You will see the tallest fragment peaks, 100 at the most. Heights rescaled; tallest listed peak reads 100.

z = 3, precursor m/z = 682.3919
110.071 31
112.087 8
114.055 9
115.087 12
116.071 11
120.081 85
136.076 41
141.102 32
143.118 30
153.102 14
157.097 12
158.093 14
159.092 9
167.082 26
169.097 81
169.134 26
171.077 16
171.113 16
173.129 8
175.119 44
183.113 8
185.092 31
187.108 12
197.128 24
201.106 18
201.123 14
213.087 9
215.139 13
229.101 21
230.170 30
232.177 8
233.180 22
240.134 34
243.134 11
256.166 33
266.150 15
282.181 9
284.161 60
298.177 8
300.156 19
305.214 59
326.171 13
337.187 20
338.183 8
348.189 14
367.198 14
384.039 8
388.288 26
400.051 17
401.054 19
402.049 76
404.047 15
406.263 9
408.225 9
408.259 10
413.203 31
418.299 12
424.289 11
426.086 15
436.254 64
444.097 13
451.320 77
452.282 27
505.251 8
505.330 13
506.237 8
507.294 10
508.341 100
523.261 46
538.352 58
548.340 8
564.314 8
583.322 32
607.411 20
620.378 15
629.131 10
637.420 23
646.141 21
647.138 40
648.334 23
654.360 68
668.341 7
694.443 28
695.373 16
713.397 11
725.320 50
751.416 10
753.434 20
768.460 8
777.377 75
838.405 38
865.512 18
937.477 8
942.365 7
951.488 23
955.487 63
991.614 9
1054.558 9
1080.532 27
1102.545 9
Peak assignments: 120.081 is imm. F | 266.150 is internal VPS-H2O | 284.161 is internal VPS | 298.177 is internal PSL | 305.214 is whole tag | 424.289 is a1 | 451.320 is y1 | 452.282 is b1 | 508.341 is y2 | 583.322 is b2 | 607.411 is y3 | 654.360 is b3 | 694.443 is y4 | 753.434 is b4 | 937.477 is b6-H2O | 955.487 is b6 | 991.614 is y7 | 1054.558 is b7
What it could be:
1. (+304.21)-FMAVSDVPSLSVGK(+304.21) 0.99
Mods: a TMTpro tag on the N-terminus and a TMTpro tag on K14
Formula: C80[13C]14H155N17[15N]4O26S
Mass error: +0.7 ppm
Share of listed intensity explained: 29%
Taxon: Homo sapiens

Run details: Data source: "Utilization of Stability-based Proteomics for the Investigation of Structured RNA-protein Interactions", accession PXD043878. The sample comes from Homo sapiens. Sample conditions: strain: LNCaP; material: nuclear lysate. Digestion was done with trypsin. The spectra come from Orbitrap Exploris 480, and fragmentation was by HCD.